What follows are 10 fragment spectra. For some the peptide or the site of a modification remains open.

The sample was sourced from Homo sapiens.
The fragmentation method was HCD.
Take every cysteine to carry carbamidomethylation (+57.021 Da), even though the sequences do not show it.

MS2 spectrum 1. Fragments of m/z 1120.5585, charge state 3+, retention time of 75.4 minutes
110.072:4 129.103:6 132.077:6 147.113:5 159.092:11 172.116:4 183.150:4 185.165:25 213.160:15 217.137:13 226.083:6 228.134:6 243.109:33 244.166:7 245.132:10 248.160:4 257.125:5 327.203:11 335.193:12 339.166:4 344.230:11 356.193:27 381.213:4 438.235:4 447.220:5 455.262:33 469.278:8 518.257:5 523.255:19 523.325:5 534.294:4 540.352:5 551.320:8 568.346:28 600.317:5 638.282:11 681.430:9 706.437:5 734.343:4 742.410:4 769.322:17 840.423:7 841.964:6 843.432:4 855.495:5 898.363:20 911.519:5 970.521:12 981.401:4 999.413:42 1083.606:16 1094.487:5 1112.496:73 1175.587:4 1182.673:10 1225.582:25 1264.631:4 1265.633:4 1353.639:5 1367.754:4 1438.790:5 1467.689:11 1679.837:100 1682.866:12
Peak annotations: {"147.113": "y1+ +K", "248.160": "y2+ +T", "335.193": "y3+ +S", "523.255": "y5+ +GM", "638.282": "y6+ +D", "769.322": "y7+ +M", "898.363": "y8+ +E", "999.413": "y9+ +T", "1112.496": "y10+ +L", "1225.582": "y11+ +I", "1353.639": "y12+ +Q", "1467.689": "y13+ +N", "734.343": "y13++", "1679.837": "y15+ +VI", "840.423": "y15++", "228.134": "b2+ +[Carbamyl]-IA", "159.092": "y3-H2O++", "981.401": "y9-H2O+", "1094.487": "y10-H2O+", "129.103": "a1+", "185.165": "int(VI-CO)", "213.160": "int(VI)", "243.109": "int(NQ)", "257.125": "int(GGAA)", "327.203": "int(VIN)", "356.193": "int(INQ)", "455.262": "int(VINQ)", "469.278": "int(INQI)"}
Sequences that fit: {"[Carbamyl]-IAKARGGNIGDGGGAADRVINQILTEMDGMSTK": "90%"}
Chemical formula: C137H235N45O49S2 | Source protein: Transitional endoplasmic reticulum ATPase (VCP, P55072)

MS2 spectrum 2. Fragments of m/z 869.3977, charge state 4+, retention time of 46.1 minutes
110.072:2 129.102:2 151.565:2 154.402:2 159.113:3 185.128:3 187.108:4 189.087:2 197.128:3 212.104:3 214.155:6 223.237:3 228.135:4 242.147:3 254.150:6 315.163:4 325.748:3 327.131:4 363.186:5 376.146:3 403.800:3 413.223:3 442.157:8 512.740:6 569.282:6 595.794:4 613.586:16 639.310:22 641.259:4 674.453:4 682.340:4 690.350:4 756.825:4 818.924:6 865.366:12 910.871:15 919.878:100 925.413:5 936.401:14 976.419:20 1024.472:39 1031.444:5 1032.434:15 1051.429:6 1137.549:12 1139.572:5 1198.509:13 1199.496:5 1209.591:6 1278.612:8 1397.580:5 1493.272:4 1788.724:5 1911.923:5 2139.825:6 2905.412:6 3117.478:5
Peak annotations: {"363.186": "y3+ +SEK", "865.366": "y7+", "936.401": "y8+ +A", "1051.429": "y9+ +D", "1198.509": "y10+ +F", "1397.580": "y12+ +AQ", "756.825": "y13++ +D", "919.878": "y16++ +PND", "613.586": "y16+++", "976.419": "y17++ +L", "189.087": "b2+ +TS", "925.413": "b8+", "1024.472": "b9+ +V", "512.740": "b9++", "1137.549": "b10+ +I", "569.282": "b10++", "129.102": "y1-H2O+", "910.871": "y16-H2O++", "1031.444": "y18-H2O++", "595.794": "b11-H2O++", "1278.612": "b12-NH3+", "639.310": "b12-H2O++", "159.113": "int(SV-CO)", "185.128": "int(IA)", "187.108": "int(SV)", "212.104": "int(PN)", "228.135": "int(VQ)", "315.163": "int(SVQ)", "327.131": "int(PND)", "442.157": "int(PNDD)", "110.072": "imm H"}
Sequences that fit: {"TSDEQNHLVIASVQLPNDDAQFDASHYDSEK selected as M+1": "80%", "TSDEQNHLVIASVQ[Deamidated]LPNDDAQFDASHYDSEK": "10%"}
A deamidated peptide is hard to tell from a heavier isotope of the unmodified one.
Source protein: Histone-binding protein RBBP4 (RBBP4, Q09028)

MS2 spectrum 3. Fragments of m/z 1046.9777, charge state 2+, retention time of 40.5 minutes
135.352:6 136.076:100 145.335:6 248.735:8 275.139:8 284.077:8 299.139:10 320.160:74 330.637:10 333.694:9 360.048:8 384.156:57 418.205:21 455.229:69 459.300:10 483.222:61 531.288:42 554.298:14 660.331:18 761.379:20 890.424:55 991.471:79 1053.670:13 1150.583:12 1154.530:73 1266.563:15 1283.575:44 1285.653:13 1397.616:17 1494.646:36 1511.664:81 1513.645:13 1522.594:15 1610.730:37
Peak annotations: {"418.205": "y3+ +REN", "531.288": "y4+ +L", "660.331": "y5+ +E", "761.379": "y6+ +T", "890.424": "y7+ +E", "991.471": "y8+ +T", "1154.530": "y9+ +Y", "1283.575": "y10+ +E", "1397.616": "y11+ +N", "1511.664": "y12+ +N", "1610.730": "y13+ +V", "320.160": "b3+ +VGY", "483.222": "b4+ +Y", "1494.646": "y12-NH3+", "455.229": "a4+", "384.156": "int(GYY)", "136.076": "imm Y"}
Sequences that fit: {"VGYYVNNEYTETELREN": "99%"}
Chemical formula: C91H133N23O34 | Source protein: Histone chaperone ASF1A (ASF1A, Q9Y294)

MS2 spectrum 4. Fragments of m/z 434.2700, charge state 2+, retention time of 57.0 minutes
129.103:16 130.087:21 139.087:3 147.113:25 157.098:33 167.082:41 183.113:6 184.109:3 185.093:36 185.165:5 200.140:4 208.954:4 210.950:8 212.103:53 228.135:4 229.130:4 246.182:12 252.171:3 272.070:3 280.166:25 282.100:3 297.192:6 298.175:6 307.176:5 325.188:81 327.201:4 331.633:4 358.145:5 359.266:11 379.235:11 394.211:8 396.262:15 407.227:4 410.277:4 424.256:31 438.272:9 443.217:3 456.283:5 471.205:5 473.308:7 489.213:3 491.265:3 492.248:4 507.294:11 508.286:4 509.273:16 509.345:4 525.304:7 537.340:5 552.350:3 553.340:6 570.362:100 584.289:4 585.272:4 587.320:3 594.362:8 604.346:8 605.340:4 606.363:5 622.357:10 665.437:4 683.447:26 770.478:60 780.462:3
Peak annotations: {"147.113": "y1+ +K", "246.182": "y2+ +V", "359.266": "y3+ +L", "473.308": "y4+ +N", "570.362": "y5+ +P", "683.447": "y6+ +L", "770.478": "y7+ +S", "185.093": "b2+ +PS", "298.175": "b3+ +L", "509.273": "b5+ +PN", "622.357": "b6+ +L", "129.103": "y1-H2O+", "130.087": "y1-NH3+", "456.283": "y4-NH3+", "553.340": "y5-NH3+", "167.082": "b2-H2O+", "280.166": "b3-H2O+", "491.265": "b5-H2O+", "492.248": "b5-NH3+", "604.346": "b6-H2O+", "157.098": "a2+", "594.362": "a6+", "184.109": "int(PN-CO)", "200.140": "int(NL-CO)", "212.103": "int(PN)", "228.135": "int(NL)", "325.188": "int(LPN)", "327.201": "int(NLV)", "424.256": "int(PNLV)", "438.272": "int(LPNL)"}
Sequences that fit: {"PSLPNLVK": "99%"}
Chemical formula: C40H70N10O11 | Source protein: BPI fold-containing family B member 1 (BPIFB1, Q8TDL5)

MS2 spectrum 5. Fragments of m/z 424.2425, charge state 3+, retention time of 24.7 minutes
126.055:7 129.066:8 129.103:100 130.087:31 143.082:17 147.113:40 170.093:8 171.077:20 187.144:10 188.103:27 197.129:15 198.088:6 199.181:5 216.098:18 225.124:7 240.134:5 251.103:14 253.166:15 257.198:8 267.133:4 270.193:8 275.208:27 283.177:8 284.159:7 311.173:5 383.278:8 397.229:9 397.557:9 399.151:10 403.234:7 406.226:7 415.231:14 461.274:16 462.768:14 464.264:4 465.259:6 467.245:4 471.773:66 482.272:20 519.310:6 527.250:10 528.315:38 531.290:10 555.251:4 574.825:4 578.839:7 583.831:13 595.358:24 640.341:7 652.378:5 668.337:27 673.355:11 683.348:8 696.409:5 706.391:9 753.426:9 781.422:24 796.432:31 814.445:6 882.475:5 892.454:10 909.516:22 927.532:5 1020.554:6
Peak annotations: {"147.113": "y1+ +K", "275.208": "y2+ +K", "461.274": "y4+ +GE", "673.355": "y6+ +PD", "415.231": "y7++ +R", "471.773": "y8++ +I", "528.315": "y9++ +L", "578.839": "y10++ +T", "216.098": "b2+ +NT", "129.103": "y1-H2O+", "130.087": "y1-NH3+", "257.198": "y2-H2O+", "406.226": "y7-H2O++", "462.768": "y8-H2O++", "519.310": "y9-H2O++", "198.088": "b2-H2O+", "311.173": "b3-H2O+", "188.103": "a2+", "383.278": "int(LIR)", "399.151": "int(PDGE)", "482.272": "int(IRPD)", "527.250": "int(PDGEK)"}
Sequences that fit: {"NTLIRPDGEKK": "99%"}
Chemical formula: C54H95N17O18 | Source protein: Large ribosomal subunit protein uL23 (RPL23A, P62750)

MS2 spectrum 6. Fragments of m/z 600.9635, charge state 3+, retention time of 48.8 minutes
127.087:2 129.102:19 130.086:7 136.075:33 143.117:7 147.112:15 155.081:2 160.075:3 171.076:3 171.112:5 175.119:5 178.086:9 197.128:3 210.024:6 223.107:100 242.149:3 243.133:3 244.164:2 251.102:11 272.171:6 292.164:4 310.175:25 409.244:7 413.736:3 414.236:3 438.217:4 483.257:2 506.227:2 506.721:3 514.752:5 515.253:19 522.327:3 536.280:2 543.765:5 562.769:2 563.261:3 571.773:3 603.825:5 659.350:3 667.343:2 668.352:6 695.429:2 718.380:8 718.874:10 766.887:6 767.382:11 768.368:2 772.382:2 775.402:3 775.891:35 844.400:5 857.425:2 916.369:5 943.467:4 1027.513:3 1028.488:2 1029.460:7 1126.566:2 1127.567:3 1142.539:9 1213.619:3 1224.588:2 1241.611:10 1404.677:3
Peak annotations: {"147.112": "y1+ +K", "310.175": "y2+ +Y", "409.244": "y3+ +V", "522.327": "y4+ +L", "603.825": "y10++", "668.352": "y11++ +Q[Deamidated]", "718.874": "y12++ +T", "775.891": "y13++ +N", "857.425": "y14++ +Y", "251.102": "b2+ +SY", "129.102": "y1-H2O+", "130.086": "y1-NH3+", "292.164": "y2-H2O+", "766.887": "y13-H2O++", "767.382": "y13-NH3++", "223.107": "a2+", "243.133": "int(EL)", "136.075": "imm Y"}
Sequences that fit: {"SYNTQ[Deamidated]GRDNELLVYK": "70%", "SYN[Deamidated]TQGRDNELLVYK": "20%", "SYNTQGRDN[Deamidated]ELLVYK": "5%"}
Too few site-determining ions to place the modification firmly.
Source protein: Serum amyloid P-component (APCS, P02743)

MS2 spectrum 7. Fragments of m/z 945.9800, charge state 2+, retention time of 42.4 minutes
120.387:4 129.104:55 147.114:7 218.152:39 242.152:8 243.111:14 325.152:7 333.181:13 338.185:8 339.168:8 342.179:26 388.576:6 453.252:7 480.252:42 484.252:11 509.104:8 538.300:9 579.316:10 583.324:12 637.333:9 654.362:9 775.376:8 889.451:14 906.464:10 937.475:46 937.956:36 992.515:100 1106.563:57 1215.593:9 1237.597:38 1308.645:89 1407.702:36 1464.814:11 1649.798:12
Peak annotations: {"147.114": "y1+ +K", "218.152": "y2+ +A", "333.181": "y3+ +D", "480.252": "y4+ +F", "579.316": "y5+ +V", "992.515": "y9+", "1106.563": "y10+ +N", "1237.597": "y11+ +M", "1308.645": "y12+ +A", "1407.702": "y13+ +V", "1649.798": "y15+ +NQ", "889.451": "y16++ +K", "242.152": "b2+ +[Acetyl]-AK", "484.252": "b4+ +NQ", "583.324": "b5+ +V", "654.362": "b6+ +A", "129.104": "y1-H2O+", "338.185": "b3-H2O+", "339.168": "b3-NH3+", "637.333": "b6-NH3+", "937.475": "prec-NH3++", "243.111": "int(NQ)", "342.179": "int(NQV)"}
Sequences that fit: {"[Acetyl]-AKNQVAMNPTNTVFDAK": "99%"}
Chemical formula: C81H131N23O27S | Source protein: Heat shock cognate 71 kDa protein (HSPA8, P11142)

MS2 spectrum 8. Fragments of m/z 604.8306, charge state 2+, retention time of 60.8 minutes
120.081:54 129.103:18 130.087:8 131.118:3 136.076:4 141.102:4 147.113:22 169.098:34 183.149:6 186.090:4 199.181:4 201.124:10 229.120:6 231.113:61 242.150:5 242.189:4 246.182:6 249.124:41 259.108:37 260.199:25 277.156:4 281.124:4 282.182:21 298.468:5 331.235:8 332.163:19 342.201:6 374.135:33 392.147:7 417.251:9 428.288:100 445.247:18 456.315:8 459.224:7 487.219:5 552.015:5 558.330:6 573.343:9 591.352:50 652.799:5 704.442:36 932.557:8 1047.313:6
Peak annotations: {"147.113": "y1+ +K", "260.199": "y2+ +I", "331.235": "y3+ +A", "428.288": "y4+ +P", "591.352": "y5+ +Y", "704.442": "y6+ +L", "932.557": "y8+ +DL", "392.147": "b3+ +EFD", "129.103": "y1-H2O+", "130.087": "y1-NH3+", "242.189": "y2-H2O+", "259.108": "b2-H2O+", "374.135": "b3-H2O+", "487.219": "b4-H2O+", "249.124": "a2+", "141.102": "int(PA-CO)", "169.098": "int(PA)", "201.124": "int(DL-CO)", "229.120": "int(DL)", "277.156": "int(LY)", "282.182": "int(PAI)", "332.163": "int(YPA)", "342.201": "int(DLL)", "445.247": "int(LYPA)", "120.081": "imm F", "136.076": "imm Y"}
Sequences that fit: {"EFDLLYPAIK": "99%"}
Chemical formula: C59H89N11O16 | Source protein: BPI fold-containing family B member 1 (BPIFB1, Q8TDL5)

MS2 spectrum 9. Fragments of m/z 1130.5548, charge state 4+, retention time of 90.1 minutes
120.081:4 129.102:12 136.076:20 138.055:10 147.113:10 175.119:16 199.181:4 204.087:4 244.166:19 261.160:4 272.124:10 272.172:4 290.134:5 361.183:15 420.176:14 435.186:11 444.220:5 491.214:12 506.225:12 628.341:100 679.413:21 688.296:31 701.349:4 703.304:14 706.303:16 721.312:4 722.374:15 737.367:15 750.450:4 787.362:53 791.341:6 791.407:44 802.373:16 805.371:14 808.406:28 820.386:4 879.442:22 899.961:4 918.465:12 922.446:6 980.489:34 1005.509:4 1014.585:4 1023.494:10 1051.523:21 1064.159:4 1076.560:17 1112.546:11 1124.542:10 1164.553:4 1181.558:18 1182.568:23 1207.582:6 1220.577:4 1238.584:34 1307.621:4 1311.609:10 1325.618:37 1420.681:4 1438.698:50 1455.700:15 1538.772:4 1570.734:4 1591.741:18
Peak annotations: {"175.119": "y1+ +R", "361.183": "y3+ +AD", "628.341": "y6+ +PGI", "791.407": "y7+ +Y", "922.446": "y8+ +M", "1023.494": "y9+ +T", "1124.542": "y10+ +T", "1181.558": "y11+ +G", "1238.584": "y12+ +G", "1325.618": "y13+ +S", "1438.698": "y14+ +L", "802.373": "b7+", "1220.577": "y12-H2O+", "1420.681": "y14-H2O+", "136.076": "imm Y", "1182.568": "y11+ isotope"}
Sequences that fit: {"GIHETTYNSIM[Oxidation]KCDIDIRKDLYANNVLSGGTTMYPGIADR": "90%"}
Chemical formula: C193H308N54O65S3

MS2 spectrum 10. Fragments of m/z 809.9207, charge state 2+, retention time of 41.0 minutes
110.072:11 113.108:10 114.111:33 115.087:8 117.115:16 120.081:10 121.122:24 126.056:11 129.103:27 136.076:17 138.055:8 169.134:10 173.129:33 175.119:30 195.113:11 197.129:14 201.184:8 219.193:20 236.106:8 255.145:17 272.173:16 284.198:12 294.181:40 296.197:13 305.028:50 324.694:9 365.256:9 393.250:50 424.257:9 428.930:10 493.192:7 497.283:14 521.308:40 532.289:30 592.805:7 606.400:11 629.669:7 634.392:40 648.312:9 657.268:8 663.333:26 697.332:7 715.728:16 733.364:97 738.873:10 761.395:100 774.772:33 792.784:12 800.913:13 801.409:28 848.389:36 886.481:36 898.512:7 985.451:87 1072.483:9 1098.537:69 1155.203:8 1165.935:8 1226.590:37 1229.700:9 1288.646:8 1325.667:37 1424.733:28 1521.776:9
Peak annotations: {"175.119": "y1+ +R", "272.173": "y2+ +P", "532.289": "y4+ +PY", "733.364": "y6+ +SN", "848.389": "y7+ +D", "985.451": "y8+ +H", "1098.537": "y9+ +L", "1226.590": "y10+ +Q", "1325.667": "y11+ +V", "663.333": "y11++", "1424.733": "y12+ +V", "1521.776": "y13+ +P", "761.395": "y13++", "195.113": "b2+ +PP", "294.181": "b3+ +V", "393.250": "b4+ +V", "521.308": "b5+ +Q", "634.392": "b6+ +L", "886.481": "b8+ +HD", "592.805": "b11++ +SNP", "255.145": "y2-NH3+", "365.256": "a4+", "606.400": "a6+", "800.913": "prec-H2O++", "801.409": "prec-NH3++", "169.134": "int(PV-CO)", "197.129": "int(PV)", "296.197": "int(PVV)", "424.257": "int(PVVQ)", "110.072": "imm H", "136.076": "imm Y"}
Sequences that fit: {"PPVVQLHDSNPYPR": "99%"}
Chemical formula: C73H111N21O21 | Source protein: Collagen alpha-1(XVIII) chain (COL18A1, P39060)